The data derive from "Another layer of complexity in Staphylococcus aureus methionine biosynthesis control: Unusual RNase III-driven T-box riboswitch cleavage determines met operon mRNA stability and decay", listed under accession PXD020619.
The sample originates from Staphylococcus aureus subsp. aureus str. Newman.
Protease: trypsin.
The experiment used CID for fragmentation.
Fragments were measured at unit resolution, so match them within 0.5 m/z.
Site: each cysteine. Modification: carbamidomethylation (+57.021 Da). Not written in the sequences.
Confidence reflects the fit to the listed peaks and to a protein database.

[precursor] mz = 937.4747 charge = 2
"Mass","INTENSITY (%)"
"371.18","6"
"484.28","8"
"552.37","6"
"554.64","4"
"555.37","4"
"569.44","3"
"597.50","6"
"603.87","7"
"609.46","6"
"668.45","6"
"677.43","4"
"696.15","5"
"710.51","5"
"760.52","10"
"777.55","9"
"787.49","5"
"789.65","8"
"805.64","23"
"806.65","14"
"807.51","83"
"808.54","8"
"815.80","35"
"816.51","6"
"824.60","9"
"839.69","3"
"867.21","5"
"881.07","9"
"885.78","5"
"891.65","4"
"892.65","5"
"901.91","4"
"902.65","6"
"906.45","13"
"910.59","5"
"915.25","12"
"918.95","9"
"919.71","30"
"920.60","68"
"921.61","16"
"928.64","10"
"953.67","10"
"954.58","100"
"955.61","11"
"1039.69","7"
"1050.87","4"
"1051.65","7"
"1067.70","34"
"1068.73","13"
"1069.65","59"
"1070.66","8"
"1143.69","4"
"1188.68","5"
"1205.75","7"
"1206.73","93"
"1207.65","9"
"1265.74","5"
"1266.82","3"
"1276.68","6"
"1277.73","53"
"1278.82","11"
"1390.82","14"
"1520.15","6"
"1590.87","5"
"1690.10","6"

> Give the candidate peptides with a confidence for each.
LIQELAHDFPTGTHER[+10.0083] 0.99

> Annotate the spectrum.
mz,ion
484.28,b4
552.37,y4
569.44,a5
597.50,b5
603.87,y10++
609.46,y5
668.45,b6
696.15,y12++
710.51,y6
760.52,y13++
777.55,a7
787.49,b7-H2O
805.64,b7
806.65,b7 13C
807.51,y7
808.54,y7 13C
815.80,y14-H2O++
824.60,y14++
881.07,y15++
892.65,a8
902.65,b8-H2O
920.60,b8
921.61,b8 13C
928.64,prec-H2O++
954.58,y8
955.61,y8 13C
1039.69,a9
1051.65,y9-H2O
1067.70,b9
1068.73,b9 13C
1069.65,y9
1070.66,y9 13C
1188.68,y10-H2O
1206.73,y10
1207.65,y10 13C
1265.74,b11
1266.82,b11 13C
1277.73,y11
1278.82,y11 13C
1390.82,y12

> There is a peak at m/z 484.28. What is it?
That's b4 at m/z 484.28, in other words the first 4 residues (LIQE), charge 1+.